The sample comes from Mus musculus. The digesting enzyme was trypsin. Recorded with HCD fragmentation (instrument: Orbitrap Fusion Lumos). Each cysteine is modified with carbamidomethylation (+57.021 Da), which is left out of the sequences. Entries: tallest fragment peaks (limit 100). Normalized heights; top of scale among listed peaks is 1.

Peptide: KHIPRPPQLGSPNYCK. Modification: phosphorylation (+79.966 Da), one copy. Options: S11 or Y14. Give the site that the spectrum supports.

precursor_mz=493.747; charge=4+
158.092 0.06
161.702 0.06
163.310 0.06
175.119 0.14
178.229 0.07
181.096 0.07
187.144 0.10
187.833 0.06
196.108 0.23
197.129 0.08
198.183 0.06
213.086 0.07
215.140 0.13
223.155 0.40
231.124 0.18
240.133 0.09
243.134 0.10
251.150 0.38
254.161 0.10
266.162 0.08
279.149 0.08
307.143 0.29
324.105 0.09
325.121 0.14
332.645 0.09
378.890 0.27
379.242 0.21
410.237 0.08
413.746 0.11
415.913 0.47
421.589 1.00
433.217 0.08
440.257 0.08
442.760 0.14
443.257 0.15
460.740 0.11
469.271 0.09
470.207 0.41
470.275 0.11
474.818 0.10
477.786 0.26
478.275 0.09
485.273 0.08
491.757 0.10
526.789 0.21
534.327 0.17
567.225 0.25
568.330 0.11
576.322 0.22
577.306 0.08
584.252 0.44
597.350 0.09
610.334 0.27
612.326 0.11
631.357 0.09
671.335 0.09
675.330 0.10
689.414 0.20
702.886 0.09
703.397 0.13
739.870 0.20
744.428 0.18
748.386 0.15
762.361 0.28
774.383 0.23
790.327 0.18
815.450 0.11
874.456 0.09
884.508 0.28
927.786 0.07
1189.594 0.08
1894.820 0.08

Result: site S11, KHIPRPPQLGS(+79.97)PNYCK. A fit to y3 at 470.207 and y4 at 584.252 is obtained with S11 and not with Y14.

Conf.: 99%
Annotation: 266.162 b2; 307.143 y2; 332.645 y5-NH3^2; 379.242 b3; 469.271 b8-NH3^2; 470.207 y3; 477.786 b8^2; 534.327 b9^2; 567.225 y4-NH3; 576.322 internal PRPPQ; 584.252 y4; 597.350 b11-H3PO4^2; 689.414 internal PRPPQL; 748.386 y13-H3PO4^2